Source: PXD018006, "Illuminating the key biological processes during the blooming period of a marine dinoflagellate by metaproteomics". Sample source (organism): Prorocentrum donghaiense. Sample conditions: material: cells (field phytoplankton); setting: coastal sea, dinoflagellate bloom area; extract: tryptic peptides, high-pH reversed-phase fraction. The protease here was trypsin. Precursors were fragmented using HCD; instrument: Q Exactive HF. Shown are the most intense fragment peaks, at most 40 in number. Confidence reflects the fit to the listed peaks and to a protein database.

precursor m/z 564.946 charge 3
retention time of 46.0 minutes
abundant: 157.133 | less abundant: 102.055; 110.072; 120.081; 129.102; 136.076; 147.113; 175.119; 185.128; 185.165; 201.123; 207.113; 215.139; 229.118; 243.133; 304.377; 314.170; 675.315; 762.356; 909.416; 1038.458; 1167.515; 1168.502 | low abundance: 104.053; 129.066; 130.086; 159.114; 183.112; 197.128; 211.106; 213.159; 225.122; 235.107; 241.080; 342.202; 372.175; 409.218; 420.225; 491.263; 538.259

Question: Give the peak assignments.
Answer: y(1) +R (175.119) | y(3) +SF (409.218) | y(4) +E (538.259) | y(5) +H (675.315) | y(6) +S (762.356) | y(7) +F (909.416) | y(8) +E (1038.458) | y(9) +E (1167.515) | b(2) +AL (185.128) | b(3) +E (314.170) | a(2) (157.133) | internal VI-28 (185.165) | internal EV-28 (201.123) | internal FS-28 (207.113) | internal EV-18 (211.106) | internal VI (213.159) | internal LE-28 (215.139) | internal LE-18 (225.122) | internal EV (229.118) | internal FS (235.107) | internal LE (243.133) | internal LEV (342.202) | internal IEE (372.175) | imm. E (102.055) | imm. H (110.072) | imm. F (120.081)

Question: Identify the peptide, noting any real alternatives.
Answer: ALEVIEEFSHESFR
Confidence in the match: 0.99

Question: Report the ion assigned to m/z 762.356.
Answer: At m/z 762.356: y(6), corresponding to the last 6 residues (SHESFR), charge 1+.

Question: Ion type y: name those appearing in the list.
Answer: y1, y3, y4, y5, y6, y7, y8 and y9.